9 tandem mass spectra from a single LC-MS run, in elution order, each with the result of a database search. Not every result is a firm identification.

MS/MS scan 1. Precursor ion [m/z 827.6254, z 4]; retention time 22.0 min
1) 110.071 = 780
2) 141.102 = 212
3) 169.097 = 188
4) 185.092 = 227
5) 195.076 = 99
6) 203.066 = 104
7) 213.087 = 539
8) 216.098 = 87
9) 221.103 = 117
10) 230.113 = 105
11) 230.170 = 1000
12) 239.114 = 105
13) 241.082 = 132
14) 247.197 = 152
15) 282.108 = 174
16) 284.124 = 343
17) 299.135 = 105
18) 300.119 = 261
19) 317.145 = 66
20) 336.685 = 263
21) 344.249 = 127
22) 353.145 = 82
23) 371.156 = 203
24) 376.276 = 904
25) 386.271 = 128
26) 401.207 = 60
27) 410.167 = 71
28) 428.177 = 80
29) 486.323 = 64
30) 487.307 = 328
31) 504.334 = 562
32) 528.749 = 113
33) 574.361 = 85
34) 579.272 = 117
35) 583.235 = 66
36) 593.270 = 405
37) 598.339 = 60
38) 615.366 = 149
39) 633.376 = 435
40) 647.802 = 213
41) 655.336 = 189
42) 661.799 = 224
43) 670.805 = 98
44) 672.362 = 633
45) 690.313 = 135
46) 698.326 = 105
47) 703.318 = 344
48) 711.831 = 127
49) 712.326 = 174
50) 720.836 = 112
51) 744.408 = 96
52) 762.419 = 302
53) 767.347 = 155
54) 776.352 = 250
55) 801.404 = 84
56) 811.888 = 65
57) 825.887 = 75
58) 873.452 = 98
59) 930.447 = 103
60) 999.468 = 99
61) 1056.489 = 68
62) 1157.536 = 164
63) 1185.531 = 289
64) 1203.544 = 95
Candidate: [TMT6plex]-RGGGDEES[Phospho]GEHTQVPADSPDSQEEQK[TMT6plex]
Conf.: 0.98
PTMs: a TMT 6/10/11-plex tag on the N-terminus, phosphorylation on S8 and a TMT 6/10/11-plex tag on K26; Calculated mass: 3306.4679 Da; Matched intensity: 80%; Residues whose order the peaks leave open: G2-D5, S8-Q22
Interpreted peaks:
110.07 Imm-H
141.10 int PA-CO
169.10 int PA
185.09 int SP
203.07 int DS
213.09 int PD
216.10 int SQ
221.10 int HT-H2O
230.11 int TQ
230.17 intact tag
239.11 int HT
282.11 int DSP-H2O
284.12 int PAD
300.12 int DSP
336.69 b5^2+
371.16 int PADS
376.28 y1
386.27 b1
401.21 b6^2+
428.18 int PDSQ
486.32 y2-H2O
487.31 y2-NH3
504.33 y2
528.75 b9-H3PO4^2+
583.24 int PADSPD
593.27 b10-H3PO4^2+
615.37 y3-H2O
633.38 y3
655.34 b5-NH3
661.80 b11-H3PO4^2+
672.36 b5
712.33 b12-H3PO4^2+
744.41 y4-H2O
762.42 y4
776.35 b13-H3PO4^2+
801.40 b6
825.89 b14-H3PO4^2+
873.45 y5-NH3
930.45 b7
999.47 b8-H3PO4
1056.49 b9-H3PO4
1185.53 b10-H3PO4

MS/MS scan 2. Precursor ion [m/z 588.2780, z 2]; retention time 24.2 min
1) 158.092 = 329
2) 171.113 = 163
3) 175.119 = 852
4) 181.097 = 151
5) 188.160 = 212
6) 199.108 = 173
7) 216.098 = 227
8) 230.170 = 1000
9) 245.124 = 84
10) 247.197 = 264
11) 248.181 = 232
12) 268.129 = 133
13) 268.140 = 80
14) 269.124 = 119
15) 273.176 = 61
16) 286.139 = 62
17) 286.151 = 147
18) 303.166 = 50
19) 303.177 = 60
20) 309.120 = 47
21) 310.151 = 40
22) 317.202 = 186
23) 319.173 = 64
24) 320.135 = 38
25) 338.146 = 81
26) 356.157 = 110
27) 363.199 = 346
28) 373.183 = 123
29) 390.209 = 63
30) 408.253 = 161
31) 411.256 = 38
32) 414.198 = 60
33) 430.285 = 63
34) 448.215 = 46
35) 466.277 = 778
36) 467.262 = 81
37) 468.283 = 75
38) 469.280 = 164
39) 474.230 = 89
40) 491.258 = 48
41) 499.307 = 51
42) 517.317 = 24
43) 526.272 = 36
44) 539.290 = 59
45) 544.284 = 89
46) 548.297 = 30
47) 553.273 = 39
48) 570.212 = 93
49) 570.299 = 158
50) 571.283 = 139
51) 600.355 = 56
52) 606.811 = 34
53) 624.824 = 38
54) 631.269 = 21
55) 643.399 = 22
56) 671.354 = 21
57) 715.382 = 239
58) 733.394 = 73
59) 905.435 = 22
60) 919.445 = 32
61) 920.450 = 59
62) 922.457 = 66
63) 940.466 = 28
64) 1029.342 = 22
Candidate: [TMT6plex]-SLST[Phospho]DTSR
Conf.: 0.75
Lower-ranked matches: [TMT6plex]-SLS[Phospho]TDTSR (confidence 0.20)
The site of the modification is ambiguous.
Interpreted peaks, taking the likeliest candidate:
158.09 y1-NH3
175.12 y1
230.17 intact tag
245.12 y2-NH3
317.20 b1
363.20 y3
430.29 b2
499.31 b3-H2O
517.32 b3
539.29 parent-H3PO4^2+
600.36 b4-H3PO4
715.38 b5-H3PO4

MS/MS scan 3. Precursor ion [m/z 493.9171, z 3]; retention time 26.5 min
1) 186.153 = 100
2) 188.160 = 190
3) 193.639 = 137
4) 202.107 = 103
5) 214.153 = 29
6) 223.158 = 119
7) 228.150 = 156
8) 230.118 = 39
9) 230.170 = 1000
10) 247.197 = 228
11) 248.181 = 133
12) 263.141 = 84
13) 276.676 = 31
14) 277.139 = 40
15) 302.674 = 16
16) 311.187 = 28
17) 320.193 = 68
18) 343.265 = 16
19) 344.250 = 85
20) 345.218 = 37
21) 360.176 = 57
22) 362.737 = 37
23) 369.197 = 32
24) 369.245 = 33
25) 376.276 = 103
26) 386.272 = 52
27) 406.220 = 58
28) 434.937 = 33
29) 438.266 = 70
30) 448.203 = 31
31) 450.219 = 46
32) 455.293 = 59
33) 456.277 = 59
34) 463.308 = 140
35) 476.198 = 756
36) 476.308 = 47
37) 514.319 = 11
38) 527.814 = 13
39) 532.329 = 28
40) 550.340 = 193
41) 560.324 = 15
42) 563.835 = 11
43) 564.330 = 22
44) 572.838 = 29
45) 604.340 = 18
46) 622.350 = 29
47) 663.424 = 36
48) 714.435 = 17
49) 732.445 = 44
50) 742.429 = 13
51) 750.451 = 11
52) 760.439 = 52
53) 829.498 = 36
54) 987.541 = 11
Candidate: [TMT6plex]-RS[Phospho]PS[Phospho]LSSK[TMT6plex]
Conf.: 0.99
PTMs: a TMT 6/10/11-plex tag on the N-terminus, phosphorylation on S2, phosphorylation on S4 and a TMT 6/10/11-plex tag on K8; Calculated mass: 1478.7301 Da; Matched intensity: 44%; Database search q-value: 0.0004; Residues whose order the peaks leave open: P3-S4
Interpreted peaks:
193.64 b1^2+
228.15 b2-H3PO4^2+
230.17 intact tag
276.68 b3-H3PO4^2+
277.14 b2^2+
360.18 b4-H3PO4^2+
376.28 y1
386.27 b1
455.29 b2-H3PO4
463.31 y2
532.33 y3-H2O
550.34 y3
663.42 y4
732.45 y5-H3PO4
829.50 y6-H3PO4

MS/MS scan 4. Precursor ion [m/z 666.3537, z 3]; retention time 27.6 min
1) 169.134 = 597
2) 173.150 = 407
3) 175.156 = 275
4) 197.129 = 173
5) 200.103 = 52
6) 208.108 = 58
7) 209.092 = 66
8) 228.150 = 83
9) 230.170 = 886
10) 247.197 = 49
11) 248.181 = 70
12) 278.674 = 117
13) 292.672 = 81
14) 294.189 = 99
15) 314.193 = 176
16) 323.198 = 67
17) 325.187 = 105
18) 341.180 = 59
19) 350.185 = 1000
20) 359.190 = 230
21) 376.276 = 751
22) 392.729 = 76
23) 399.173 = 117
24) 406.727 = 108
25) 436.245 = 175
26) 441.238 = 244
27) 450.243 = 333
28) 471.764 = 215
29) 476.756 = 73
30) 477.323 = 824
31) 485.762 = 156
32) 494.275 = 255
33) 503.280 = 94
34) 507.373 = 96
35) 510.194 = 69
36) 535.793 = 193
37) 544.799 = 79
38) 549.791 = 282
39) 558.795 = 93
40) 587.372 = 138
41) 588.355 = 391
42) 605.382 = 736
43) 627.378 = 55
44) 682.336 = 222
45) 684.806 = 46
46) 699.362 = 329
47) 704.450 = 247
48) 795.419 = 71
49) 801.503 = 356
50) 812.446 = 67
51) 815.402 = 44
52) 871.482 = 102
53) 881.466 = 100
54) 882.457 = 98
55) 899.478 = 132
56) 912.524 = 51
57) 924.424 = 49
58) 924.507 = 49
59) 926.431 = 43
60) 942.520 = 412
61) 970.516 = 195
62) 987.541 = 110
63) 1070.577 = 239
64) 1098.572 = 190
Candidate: [TMT6plex]-S[Phospho]REDLSAQPVQTK[TMT6plex]
Conf.: 0.98
PTMs: a TMT 6/10/11-plex tag on the N-terminus, phosphorylation on S1 and a TMT 6/10/11-plex tag on K13; Calculated mass: 1996.0396 Da; Matched intensity: 63%; Residues whose order the peaks leave open: S1-D4, L5-Q8
Interpreted peaks:
169.13 int PV-CO
197.13 int PV
200.10 int AQ
228.15 b2-H3PO4^2+
230.17 intact tag
292.67 b3-H3PO4^2+
294.19 y3-H2O^2+
325.19 int QPV
350.19 b4-H3PO4^2+
376.28 y1
399.17 b4^2+
406.73 b5-H3PO4^2+
450.24 b6-H3PO4^2+
477.32 y2
485.76 b7-H3PO4^2+
549.79 b8-H3PO4^2+
587.37 y3-H2O
588.36 y3-NH3
605.38 y3
699.36 b4-H3PO4
704.45 y4
801.50 y5
812.45 b5-H3PO4
899.48 b6-H3PO4
970.52 b7-H3PO4
1098.57 b8-H3PO4

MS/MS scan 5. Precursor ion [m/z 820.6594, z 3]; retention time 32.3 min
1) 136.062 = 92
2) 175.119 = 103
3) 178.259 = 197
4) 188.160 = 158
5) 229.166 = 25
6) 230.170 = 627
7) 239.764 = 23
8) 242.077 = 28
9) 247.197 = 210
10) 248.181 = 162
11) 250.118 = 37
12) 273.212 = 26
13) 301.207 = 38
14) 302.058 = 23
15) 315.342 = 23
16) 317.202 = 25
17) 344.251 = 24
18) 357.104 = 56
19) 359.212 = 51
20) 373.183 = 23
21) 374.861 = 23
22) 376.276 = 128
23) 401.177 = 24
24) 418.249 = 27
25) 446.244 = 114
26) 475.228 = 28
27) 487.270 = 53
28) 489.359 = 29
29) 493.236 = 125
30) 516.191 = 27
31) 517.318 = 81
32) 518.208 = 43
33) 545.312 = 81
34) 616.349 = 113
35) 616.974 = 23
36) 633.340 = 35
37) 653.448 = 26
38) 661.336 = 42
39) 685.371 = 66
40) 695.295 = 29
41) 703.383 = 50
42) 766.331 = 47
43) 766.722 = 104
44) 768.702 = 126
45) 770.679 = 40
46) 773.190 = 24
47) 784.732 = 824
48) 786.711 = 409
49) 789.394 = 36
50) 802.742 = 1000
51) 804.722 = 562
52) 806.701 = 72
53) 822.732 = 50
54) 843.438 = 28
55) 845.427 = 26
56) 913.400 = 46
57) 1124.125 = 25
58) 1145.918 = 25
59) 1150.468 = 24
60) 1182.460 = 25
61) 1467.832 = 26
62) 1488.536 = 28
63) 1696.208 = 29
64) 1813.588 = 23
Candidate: [TMT6plex]-ESVASM[Oxidation]GADS[Phospho]GDDFASDGSSSR
Conf.: 0.85
Lower-ranked matches: something else (confidence 0.15)
PTMs: a TMT 6/10/11-plex tag on the N-terminus, oxidation on M6 and phosphorylation on S10; Calculated mass: 2458.9635 Da; Matched intensity: 24%; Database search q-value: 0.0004; Residues whose order the peaks leave open: M6-D13, S16-D17, G18-S21
Interpreted peaks:
175.12 y1
230.17 intact tag
359.21 b1
418.25 a2
446.24 b2
475.23 y5-H2O
493.24 y5
517.32 a3
545.31 b3
616.35 b4
685.37 b5-H2O
695.30 y7
703.38 b5
766.33 y8
843.44 b7-CH4SO
913.40 y9
1182.46 y12-H2O

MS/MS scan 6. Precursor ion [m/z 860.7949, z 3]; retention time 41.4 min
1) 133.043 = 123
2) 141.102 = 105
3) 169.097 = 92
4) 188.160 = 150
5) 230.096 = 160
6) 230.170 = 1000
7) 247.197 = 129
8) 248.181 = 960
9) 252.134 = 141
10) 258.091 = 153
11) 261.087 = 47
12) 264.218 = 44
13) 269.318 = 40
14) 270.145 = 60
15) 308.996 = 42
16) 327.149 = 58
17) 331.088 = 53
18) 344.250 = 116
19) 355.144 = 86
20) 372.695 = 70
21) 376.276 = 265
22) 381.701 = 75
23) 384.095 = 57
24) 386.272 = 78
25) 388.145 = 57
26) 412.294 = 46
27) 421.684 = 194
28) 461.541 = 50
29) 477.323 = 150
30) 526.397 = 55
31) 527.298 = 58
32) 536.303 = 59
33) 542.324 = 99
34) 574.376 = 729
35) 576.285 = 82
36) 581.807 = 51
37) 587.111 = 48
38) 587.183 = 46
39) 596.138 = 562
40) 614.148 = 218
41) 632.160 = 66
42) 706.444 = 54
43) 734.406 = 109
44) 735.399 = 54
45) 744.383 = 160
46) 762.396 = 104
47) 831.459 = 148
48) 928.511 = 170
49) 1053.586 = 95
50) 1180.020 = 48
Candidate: [TMT6plex]-RSS[Phospho]SDLITLPATTPPC[Carbamidomethyl]PTK[TMT6plex]
Conf.: 0.30
Lower-ranked matches: [TMT6plex]-RS[Phospho]SSDLITLPATTPPC[Carbamidomethyl]PTK[TMT6plex] (confidence 0.25); [TMT6plex]-RSSS[Phospho]DLITLPATTPPC[Carbamidomethyl]PTK[TMT6plex] (confidence 0.15); [TMT6plex]-RSSSDLIT[Phospho]LPATTPPC[Carbamidomethyl]PTK[TMT6plex] (confidence 0.15); something else (confidence 0.15)
The site of the modification is ambiguous.
Interpreted peaks, taking the likeliest candidate:
133.04 Imm-C(cam)
230.17 intact tag
252.13 int PAT-H2O
270.15 int PAT
355.14 int PPC[Carbamidomethyl]
372.70 b5-H3PO4^2+
376.28 y1
386.27 b1
421.68 b5^2+
477.32 y2
536.30 b8-H3PO4^2+
542.32 b3-H3PO4
574.38 y3
576.29 b8-H2O^2+
734.41 y4
744.38 b5-H3PO4
831.46 y5
928.51 y6

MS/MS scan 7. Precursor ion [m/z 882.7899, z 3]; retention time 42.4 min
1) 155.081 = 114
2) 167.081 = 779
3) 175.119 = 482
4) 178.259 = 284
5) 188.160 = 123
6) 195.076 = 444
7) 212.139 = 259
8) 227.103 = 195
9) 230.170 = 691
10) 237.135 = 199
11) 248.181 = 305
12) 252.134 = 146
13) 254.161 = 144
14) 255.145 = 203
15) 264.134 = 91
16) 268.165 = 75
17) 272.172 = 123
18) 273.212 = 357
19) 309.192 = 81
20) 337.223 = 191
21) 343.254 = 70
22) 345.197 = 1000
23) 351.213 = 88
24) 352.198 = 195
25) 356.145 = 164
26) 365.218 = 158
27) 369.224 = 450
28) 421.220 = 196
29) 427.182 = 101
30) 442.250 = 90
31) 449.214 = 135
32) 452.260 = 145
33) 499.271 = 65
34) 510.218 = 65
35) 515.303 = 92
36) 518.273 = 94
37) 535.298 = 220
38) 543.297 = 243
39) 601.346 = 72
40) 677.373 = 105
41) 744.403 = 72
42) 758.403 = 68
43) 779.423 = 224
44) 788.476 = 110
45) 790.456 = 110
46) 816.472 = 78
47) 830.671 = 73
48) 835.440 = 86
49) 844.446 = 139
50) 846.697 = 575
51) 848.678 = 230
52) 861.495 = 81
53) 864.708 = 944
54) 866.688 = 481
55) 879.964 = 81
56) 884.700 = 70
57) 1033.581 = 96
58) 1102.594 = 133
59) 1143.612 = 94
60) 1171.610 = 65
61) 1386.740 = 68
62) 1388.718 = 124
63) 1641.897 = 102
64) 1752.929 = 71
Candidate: [TMT6plex]-DPTPRPPGLPEEATALAAPS[Phospho]PPR
Conf.: 0.99
PTMs: a TMT 6/10/11-plex tag on the N-terminus and phosphorylation on S20; Calculated mass: 2645.3417 Da; Matched intensity: 46%; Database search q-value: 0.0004; Residues whose order the peaks leave open: P4-E12, A13-T14, L16-S20
Interpreted peaks:
175.12 y1
230.17 intact tag
252.13 int PPG
254.16 y2-H2O
255.15 y2-NH3
268.17 int PGL
272.17 y2
345.20 b1
351.21 y3-H2O
352.20 y3-NH3
356.15 int PEE
365.22 int PPGL
369.22 y3
427.18 int PEEA
442.25 b2
452.26 int PTPR
515.30 a3
535.30 y5-H3PO4
543.30 b3
677.37 y7-H3PO4
758.40 b12^2+
779.42 b5-NH3
790.46 y8-H3PO4
835.44 b14-H2O^2+
844.45 b14^2+
861.50 y9-H3PO4
879.96 b15^2+
1033.58 y11-H3PO4
1102.59 y22-H3PO4^2+
1388.72 y14-H3PO4
1752.93 y18-H3PO4

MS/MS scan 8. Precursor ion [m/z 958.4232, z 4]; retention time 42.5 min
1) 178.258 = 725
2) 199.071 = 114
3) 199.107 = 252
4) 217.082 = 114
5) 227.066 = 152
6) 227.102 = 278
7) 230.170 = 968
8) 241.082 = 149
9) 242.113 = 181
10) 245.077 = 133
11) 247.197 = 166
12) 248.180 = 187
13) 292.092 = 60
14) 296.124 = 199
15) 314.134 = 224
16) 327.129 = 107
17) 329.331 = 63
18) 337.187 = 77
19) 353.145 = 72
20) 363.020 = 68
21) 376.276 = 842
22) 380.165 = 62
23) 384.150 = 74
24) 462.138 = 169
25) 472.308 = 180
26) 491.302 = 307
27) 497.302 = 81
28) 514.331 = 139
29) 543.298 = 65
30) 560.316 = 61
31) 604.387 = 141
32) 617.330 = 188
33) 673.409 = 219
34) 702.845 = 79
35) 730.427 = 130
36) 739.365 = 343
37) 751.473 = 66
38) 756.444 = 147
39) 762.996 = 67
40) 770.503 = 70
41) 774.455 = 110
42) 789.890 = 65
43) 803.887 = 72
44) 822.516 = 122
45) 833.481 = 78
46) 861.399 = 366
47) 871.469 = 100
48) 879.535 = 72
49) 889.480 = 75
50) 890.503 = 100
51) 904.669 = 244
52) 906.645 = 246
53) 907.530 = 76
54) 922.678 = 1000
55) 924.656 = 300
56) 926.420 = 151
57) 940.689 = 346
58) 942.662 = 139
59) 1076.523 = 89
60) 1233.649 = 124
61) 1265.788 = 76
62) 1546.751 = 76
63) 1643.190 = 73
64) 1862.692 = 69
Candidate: [TMT6plex]-GARPPAAGPGGDEDEDEEDTAPES[Phospho]ALDTS[Phospho]LDK[TMT6plex]
Conf.: 0.55
Lower-ranked matches: [TMT6plex]-GARPPAAGPGGDEDEDEEDT[Phospho]APESALDTS[Phospho]LDK[TMT6plex] (confidence 0.30); something else (confidence 0.15)
The site of the modification is ambiguous.
Interpreted peaks, taking the likeliest candidate:
230.17 intact tag
327.13 int PGGD
337.19 int PPAA
376.28 y1
491.30 y2
497.30 b3-NH3
514.33 b3
604.39 y3
617.33 b12^2+
673.41 y4-H3PO4
739.37 b14^2+
774.46 y5-H3PO4
803.89 b15^2+
833.48 b7-NH3
861.40 b16^2+
879.54 a8
889.48 y6-H3PO4
890.50 b8-NH3
907.53 b8
1233.65 b12

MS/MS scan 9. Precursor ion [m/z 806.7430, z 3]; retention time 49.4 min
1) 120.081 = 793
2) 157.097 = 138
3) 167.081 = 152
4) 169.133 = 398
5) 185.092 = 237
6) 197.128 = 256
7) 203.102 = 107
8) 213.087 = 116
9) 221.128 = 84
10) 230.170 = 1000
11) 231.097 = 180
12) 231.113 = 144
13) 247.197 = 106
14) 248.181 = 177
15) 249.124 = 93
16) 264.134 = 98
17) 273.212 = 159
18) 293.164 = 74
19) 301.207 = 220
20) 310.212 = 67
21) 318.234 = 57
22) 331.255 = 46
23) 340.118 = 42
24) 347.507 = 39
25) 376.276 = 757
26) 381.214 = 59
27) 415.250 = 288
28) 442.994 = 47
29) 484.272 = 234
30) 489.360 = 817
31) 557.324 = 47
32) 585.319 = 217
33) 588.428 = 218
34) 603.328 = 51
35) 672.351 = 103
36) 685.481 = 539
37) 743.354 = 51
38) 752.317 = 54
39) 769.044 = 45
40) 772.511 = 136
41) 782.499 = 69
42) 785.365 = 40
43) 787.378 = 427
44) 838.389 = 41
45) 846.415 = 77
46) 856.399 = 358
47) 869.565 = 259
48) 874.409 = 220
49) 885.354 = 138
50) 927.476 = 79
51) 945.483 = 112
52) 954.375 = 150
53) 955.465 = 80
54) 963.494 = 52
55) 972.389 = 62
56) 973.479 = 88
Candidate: [TMT6plex]-ANS[Phospho]TSDSVFTETPSPVLK[TMT6plex]
Conf.: 0.75
Lower-ranked matches: [TMT6plex]-ANSTS[Phospho]DSVFTETPSPVLK[TMT6plex] (confidence 0.15)
The site of the modification is ambiguous.
Interpreted peaks, taking the likeliest candidate:
120.08 Imm-F
157.10 int PS-CO
167.08 int PS-H2O
169.13 int PV-CO
185.09 int PS
197.13 int PV
203.10 int TE-CO
213.09 int TE-H2O
221.13 int FT-CO
230.17 intact tag
231.10 int TE
231.11 int FT-H2O
249.12 int FT
273.21 a1
301.21 b1
310.21 int PVL
376.28 y1
381.21 int PSPV
415.25 b2
484.27 b3-H3PO4
489.36 y2
585.32 b4-H3PO4
588.43 y3
672.35 b5-H3PO4
685.48 y4
752.32 b5-H2O
772.51 y5
787.38 b6-H3PO4
869.57 y6
874.41 b7-H3PO4
885.35 b6
954.38 b7-H2O
972.39 b7
973.48 b8-H3PO4

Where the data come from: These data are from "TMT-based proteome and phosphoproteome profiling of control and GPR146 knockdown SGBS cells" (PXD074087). The origin of the sample is Homo sapiens. Urea lysis, TCEP/chloroacetamide, Lys-C/trypsin digestion, HLB desalting; TiO2 phosphopeptide enrichment; TMT6plex labelling, pooling, high-pH RP fractionation; nLC1000 with 50 cm EasySpray C18, 70 min gradient, Orbitrap Fusion Lumos DDA positive mode, HCD. Sample details: strain: SGBS; material: preadipocyte cells; extract: TiO2-enriched phosphopeptides; multiplexed conditions: control and GPR146 knockdown, 3 replicates each. The peptides result from digestion with trypsin. For these measurements the instrument was Orbitrap Fusion Lumos and fragmentation was done by HCD.